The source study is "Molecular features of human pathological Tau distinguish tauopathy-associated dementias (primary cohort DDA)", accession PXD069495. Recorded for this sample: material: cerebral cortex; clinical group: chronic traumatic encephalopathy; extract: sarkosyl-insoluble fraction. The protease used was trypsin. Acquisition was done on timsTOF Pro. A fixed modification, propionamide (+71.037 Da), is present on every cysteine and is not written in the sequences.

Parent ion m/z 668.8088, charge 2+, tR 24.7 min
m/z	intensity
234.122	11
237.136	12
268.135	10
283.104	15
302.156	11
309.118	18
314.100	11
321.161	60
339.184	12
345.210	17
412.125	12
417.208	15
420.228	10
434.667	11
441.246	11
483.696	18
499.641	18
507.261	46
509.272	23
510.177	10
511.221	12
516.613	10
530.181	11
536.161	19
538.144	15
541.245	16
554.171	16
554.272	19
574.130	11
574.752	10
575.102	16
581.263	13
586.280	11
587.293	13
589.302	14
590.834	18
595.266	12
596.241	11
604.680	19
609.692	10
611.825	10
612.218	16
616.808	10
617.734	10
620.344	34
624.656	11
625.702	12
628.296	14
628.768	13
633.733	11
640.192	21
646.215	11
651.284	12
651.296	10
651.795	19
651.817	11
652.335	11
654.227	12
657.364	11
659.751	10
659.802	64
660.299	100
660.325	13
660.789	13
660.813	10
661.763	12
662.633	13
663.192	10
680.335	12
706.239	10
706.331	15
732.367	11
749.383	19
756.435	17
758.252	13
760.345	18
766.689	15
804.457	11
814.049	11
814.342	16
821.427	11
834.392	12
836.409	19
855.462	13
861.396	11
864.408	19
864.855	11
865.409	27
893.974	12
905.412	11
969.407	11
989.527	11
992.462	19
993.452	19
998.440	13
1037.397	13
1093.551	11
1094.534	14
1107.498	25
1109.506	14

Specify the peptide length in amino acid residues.
The peptide has 11 residues.

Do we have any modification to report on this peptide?
No modifications to list.

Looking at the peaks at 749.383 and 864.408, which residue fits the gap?
A gap of 115.025 fits aspartate (D), residue mass 115.027.

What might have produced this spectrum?
1) QTNEDELSVCK - very high, 99%

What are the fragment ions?
| m/z | ion |
|---|---|
| 321.161 | y2 |
| 420.228 | y3 |
| 507.261 | y4 |
| 620.344 | y5 |
| 749.383 | y6 |
| 864.408 | y7 |
| 993.452 | y8 |
| 1107.498 | y9 |
| 302.156 | y5-NH3++ |
| 732.367 | y6-NH3 |
| 998.440 | b9-H2O |
| 659.802 | p-H2O++ |
| 660.299 | p-NH3++ |

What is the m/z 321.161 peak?
It is y2 at m/z 321.161: the last 2 residues (CK), charge 1+.